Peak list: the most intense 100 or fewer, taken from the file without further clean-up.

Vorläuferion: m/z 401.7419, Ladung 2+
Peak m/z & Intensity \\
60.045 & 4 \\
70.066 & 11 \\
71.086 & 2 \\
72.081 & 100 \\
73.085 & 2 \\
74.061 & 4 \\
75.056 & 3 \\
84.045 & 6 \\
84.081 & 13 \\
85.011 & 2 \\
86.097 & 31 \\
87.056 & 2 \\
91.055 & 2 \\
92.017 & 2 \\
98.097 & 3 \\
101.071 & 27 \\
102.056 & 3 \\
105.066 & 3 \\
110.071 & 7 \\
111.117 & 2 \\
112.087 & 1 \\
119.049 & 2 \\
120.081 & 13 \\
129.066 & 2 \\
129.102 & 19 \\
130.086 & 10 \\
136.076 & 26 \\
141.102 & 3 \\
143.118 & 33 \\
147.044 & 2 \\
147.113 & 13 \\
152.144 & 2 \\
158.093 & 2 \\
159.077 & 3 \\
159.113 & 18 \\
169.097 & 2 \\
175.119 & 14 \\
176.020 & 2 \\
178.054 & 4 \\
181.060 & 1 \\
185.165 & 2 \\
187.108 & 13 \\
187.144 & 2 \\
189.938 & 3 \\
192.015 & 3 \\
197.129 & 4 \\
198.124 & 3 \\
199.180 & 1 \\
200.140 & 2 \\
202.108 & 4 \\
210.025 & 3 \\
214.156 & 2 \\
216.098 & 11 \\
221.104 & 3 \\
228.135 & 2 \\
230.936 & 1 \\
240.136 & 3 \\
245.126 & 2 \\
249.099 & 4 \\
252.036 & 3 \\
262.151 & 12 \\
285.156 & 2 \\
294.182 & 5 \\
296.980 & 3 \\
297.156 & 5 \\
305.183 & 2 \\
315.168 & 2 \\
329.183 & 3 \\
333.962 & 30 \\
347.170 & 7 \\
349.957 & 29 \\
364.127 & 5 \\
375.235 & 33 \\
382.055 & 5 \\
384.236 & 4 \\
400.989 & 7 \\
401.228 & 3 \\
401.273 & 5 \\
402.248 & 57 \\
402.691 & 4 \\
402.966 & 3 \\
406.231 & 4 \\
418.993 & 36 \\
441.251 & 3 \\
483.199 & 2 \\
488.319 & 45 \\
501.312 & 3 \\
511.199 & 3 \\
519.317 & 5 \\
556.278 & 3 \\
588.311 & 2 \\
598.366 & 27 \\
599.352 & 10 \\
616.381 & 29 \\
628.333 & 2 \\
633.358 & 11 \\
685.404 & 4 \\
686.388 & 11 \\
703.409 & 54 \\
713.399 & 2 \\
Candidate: VSQILSR (0.99)
PTMs: none; Backbone bonds with an ion: 6 of 6
Labelled peaks:
60.045: imm. S
72.081: imm. V
73.085: imm. V iso1
84.045: imm. Q-NH3
86.097: imm. L/I
101.071: imm. Q
112.087: imm. R-NH3
158.093: y1-NH3
159.113: a2
169.097: b2-H2O
175.119: y1
187.108: b2
216.098: internal-SQ
245.126: y2-NH3
262.151: y2
297.156: b3-H2O
315.168: b3
329.183: internal-SQI
375.235: y3
488.319: y4
598.366: y5-H2O
599.352: y5-NH3
616.381: y5
685.404: y6-H2O
686.388: y6-NH3
703.409: y6

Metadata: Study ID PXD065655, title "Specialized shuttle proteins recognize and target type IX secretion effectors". This one is from Flavobacterium johnsoniae. Sample details: strain: CJ1827 (streptomycin-resistant derivative of ATCC 17061); material: cell lysate; medium: Casitone Yeast Extract (CYE); extract: anti-GFP co-immunoprecipitation after DSSO cross-linking. The peptides come from proteins digested with trypsin. Tandem mass spectra were obtained on Q Exactive Plus. These are deconvoluted peaks, so an ion of higher charge, the precursor included, can appear at its 1+ m/z.